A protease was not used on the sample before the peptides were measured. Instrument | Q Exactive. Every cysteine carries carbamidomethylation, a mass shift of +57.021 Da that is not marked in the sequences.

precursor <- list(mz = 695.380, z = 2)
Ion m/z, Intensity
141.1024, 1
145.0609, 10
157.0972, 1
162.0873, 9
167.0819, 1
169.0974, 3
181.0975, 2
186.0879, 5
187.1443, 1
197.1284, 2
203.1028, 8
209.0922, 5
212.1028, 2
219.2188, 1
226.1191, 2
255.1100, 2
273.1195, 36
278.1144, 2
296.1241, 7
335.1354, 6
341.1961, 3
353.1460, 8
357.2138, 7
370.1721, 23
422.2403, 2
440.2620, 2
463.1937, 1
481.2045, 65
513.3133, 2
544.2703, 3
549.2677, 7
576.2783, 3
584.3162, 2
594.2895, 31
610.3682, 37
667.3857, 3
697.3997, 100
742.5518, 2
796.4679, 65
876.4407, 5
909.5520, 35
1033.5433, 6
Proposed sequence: (pyro)-QPSGQLVSPRPAGL (very strong)
Mods: cyclisation to pyroglutamate on the N-terminus
Formula: C61H100N18O19
Monoisotopic mass: 1388.7412 Da
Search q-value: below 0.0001
Protein: Matrix metalloproteinase-25 (Mmp25, Q3U435)
Protein's organism: Mus musculus
Observed mass: 1388.745 Da
Stretches of unproven order: Q1-P2, P11-L14
Marked peaks: 141.10 int(PA-CO), 145.06 int(SG), 169.10 int(PA), 181.10 a2, 186.09 int(GQ), 209.09 b2, 226.12 int(PAG), 255.11 int(SGQ-H2O), 273.12 int(SGQ), 278.11 b3-H2O, 296.12 b3, 335.14 b4-H2O, 341.20 int(SPR), 353.15 b4, 357.21 y4, 370.17 int(PSGQ), 440.26 int(VSPR), 463.19 b5-H2O, 481.20 b5, 513.31 y5, 576.28 b6-H2O, 594.29 b6, 610.37 y6, 697.40 y7, 796.47 y8, 909.55 y9, 1033.54 b10